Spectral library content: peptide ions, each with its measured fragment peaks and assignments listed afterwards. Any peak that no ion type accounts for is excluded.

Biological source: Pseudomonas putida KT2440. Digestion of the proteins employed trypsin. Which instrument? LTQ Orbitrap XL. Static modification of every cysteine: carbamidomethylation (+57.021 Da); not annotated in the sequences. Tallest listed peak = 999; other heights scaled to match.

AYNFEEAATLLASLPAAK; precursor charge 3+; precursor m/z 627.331
136.08 323 imm(Y)
169.10 39 int(PA)
207.11 439 a2
218.15 105 y2
234.12 39 int(NF-CO)
235.11 175 b2
240.13 112 int(PAA)
262.12 41 int(NF)
349.15 83 b3
386.24 999 y4
499.32 157 y5
586.35 508 y6
657.39 921 y7
754.30 19 b6
770.47 512 y8
825.34 79 b7
883.56 43 y9
896.38 18 b8
979.41 196 b9-H2O
Reliability: confident

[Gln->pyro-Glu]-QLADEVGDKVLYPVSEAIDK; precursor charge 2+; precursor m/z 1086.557
262.14 258 y2
446.26 73 y4
540.23 486 b5
858.45 999 y8
881.46 163 y16++
1021.51 614 y9
1038.50 308 b10
1134.60 436 y10
1233.68 419 y11
1314.66 76 b12
1533.79 241 y14
Reliability: fairly confident

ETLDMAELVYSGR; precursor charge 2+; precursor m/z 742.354
136.08 59 imm(Y)
175.12 192 y1
213.09 384 b2-H2O
231.10 187 b2
319.17 208 y3
326.17 199 b3-H2O
441.20 561 b4-H2O
482.24 683 y4
581.30 531 y5
694.39 495 y6
823.43 695 y7
876.45 55 y8-H2O
894.46 999 y8
1025.50 417 y9
1140.54 620 y10
1253.61 68 y11
Reliability: fairly confident